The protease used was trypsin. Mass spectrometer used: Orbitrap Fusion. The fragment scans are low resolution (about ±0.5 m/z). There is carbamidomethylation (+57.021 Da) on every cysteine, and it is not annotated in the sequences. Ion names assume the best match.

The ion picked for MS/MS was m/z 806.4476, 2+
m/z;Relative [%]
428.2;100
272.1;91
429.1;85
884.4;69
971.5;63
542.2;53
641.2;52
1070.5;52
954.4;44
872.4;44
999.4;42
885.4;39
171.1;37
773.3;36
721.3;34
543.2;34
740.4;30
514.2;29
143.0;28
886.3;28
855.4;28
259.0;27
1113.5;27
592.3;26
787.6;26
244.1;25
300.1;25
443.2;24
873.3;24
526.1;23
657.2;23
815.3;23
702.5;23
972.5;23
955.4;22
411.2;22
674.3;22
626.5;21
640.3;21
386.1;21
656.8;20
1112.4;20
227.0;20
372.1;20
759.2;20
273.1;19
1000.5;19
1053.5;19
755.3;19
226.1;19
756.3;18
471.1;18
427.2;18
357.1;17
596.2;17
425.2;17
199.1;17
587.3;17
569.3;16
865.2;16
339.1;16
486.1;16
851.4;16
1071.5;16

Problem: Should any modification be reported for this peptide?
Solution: No, none.

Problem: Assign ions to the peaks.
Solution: 428.2 -> y3 +RPR, 674.3 -> y5 +MD, 773.3 -> y6 +V, 872.4 -> y7 +V, 971.5 -> y8 +V, 1070.5 -> y9 +V, 592.3 -> y10(2+) +L, 656.8 -> y11(2+) +E, 721.3 -> y12(2+) +E, 171.1 -> b2 +AV, 300.1 -> b3 +E, 542.2 -> b5 +EL, 641.2 -> b6 +V, 740.4 -> b7 +V, 657.2 -> y5-17, 755.3 -> y6-18, 855.4 -> y7-17, 954.4 -> y8-17, 1053.5 -> y9-17, 143.0 -> a2, 514.2 -> a5, 272.1 -> y2 or a3, 411.2 -> y3-17 or b4-18, 873.3 -> y7 iso1, 955.4 -> y8-17 iso1, 972.5 -> y8 iso1, 1071.5 -> y9 iso1

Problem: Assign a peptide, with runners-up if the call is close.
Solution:
1) AVEELVVVVMDRPR 99%

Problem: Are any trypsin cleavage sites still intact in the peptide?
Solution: None were missed.

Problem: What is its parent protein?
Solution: D-fructose 1,6-bisphosphatase class 2/sedoheptulose 1,7-bisphosphatase (Tery_0948, Q117I5), residues 165 to 178.

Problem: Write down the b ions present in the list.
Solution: b2, b3, b5, b6 and b7.

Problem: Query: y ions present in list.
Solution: y3, y5, y6, y7, y8, y9, y10, y11 and y12.